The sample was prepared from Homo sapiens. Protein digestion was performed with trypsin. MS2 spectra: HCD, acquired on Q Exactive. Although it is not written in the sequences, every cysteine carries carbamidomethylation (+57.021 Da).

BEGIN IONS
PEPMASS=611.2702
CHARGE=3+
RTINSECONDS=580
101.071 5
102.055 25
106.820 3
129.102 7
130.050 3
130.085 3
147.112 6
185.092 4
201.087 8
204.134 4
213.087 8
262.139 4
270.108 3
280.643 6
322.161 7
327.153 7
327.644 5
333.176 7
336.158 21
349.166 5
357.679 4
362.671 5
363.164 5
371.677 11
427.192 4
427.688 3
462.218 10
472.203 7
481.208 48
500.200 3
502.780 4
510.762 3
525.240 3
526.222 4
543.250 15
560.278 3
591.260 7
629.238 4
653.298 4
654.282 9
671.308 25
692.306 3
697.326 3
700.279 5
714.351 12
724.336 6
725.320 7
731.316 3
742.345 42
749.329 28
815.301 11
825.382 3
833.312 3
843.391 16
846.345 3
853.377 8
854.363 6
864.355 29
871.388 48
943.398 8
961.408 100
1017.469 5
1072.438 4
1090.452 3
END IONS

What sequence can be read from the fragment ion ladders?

Precursor record: m/z 611.2702 | charge 3+ | neutral mass 1830.789 Da.

y series read C-terminus first; origin at water plus a proton (19.018):
y1 147.112: +128.094 = K
y2 262.139: +115.027 = D
y3 333.176: +71.037 = A
y4 462.218: +129.042 = E
y5 591.260: +129.042 = E
y6 692.306: +101.046 = T
y7 749.329: +57.023 = G
y8 864.355: +115.026 = D
y9 961.408: +97.053 = P
y10 1090.452: +129.044 = E
Beyond the last y ion, up to the whole peptide (MH+): 741.34 = a gap that this step does not resolve

b ladder as read from the N-terminus, with a proton (1.007) as the base:
b(n) 543.250: +542.243 = a gap that this step does not resolve
b(n) 671.308: +128.058 = Q
b(n) 742.345: +71.037 = A
b(n) 871.388: +129.043 = E

Partial sequence: [542.243]QAEPDGTEEADK.

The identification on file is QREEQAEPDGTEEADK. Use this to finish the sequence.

- QREE: calculated 542.245, observed 542.243
The peptide's calculated mass is 1830.787 Da.

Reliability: firm
Ions assigned: [(101.071, "a1"), (102.055, "imm. E"), (129.102, "y1-18"), (130.085, "y1-17"), (147.112, "y1"), (185.092, "PD-28 internal"), (201.087, "AE internal"), (213.087, "PD internal"), (262.139, "y2"), (270.108, "PDG internal"), (327.153, "b5-18(2+)"), (327.644, "b5-17(2+)"), (333.176, "y3"), (336.158, "b5(2+)"), (362.671, "b6-18(2+)"), (363.164, "b6-17(2+)"), (371.677, "b6(2+)"), (427.192, "b7-18(2+)"), (427.688, "b7-17(2+)"), (462.218, "y4"), (472.203, "y9-18(2+)"), (481.208, "y9(2+)"), (500.200, "PDGTE internal"), (525.240, "b4-18"), (526.222, "b4-17"), (543.250, "b4"), (591.260, "y5"), (629.238, "PDGTEE internal"), (653.298, "b5-18"), (654.282, "b5-17"), (671.308, "b5"), (692.306, "y6"), (714.351, "a6"), (724.336, "b6-18"), (725.320, "b6-17"), (731.316, "y7-18"), (742.345, "b6"), (749.329, "y7"), (843.391, "a7"), (846.345, "y8-18"), (853.377, "b7-18"), (854.363, "b7-17"), (864.355, "y8"), (871.388, "b7"), (943.398, "y9-18"), (961.408, "y9"), (1072.438, "y10-18"), (1090.452, "y10")]